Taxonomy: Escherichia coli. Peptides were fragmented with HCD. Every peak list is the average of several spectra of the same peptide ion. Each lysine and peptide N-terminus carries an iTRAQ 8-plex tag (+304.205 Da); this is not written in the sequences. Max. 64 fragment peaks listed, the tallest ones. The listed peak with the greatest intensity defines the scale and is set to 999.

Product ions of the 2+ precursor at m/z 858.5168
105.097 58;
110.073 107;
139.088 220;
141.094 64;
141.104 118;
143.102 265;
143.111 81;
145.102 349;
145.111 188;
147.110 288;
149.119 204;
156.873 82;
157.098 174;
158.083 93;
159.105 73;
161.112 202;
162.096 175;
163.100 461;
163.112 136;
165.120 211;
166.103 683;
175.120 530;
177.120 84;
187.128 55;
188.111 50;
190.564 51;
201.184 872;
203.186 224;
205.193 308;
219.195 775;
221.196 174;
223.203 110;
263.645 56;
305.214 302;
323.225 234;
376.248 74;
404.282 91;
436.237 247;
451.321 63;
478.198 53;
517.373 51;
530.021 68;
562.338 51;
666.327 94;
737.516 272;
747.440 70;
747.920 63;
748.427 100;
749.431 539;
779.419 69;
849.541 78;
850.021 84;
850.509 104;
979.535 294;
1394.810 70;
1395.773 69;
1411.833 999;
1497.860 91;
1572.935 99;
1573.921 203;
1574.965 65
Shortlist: {"KTVLTEFNR": "strong"}
PTMs: only the fixed ones
Source protein: DNA gyrase subunit A (gyrA, P0AES4)
Protein positions: 657-665
Order not fixed by the main ion series: T2-V3, T5-E6, F7-N8
Ions assigned:
- 175.12: y1
- 305.21: cleaved tag
- 979.54: y8
- 737.52: b1
- 436.24: y3
- 850.51: precursor-NH3^2+ M+1
- 666.33: y5
- 850.02: precursor-NH3^2+
- 849.54: precursor-H2O^2+
- 779.42: y6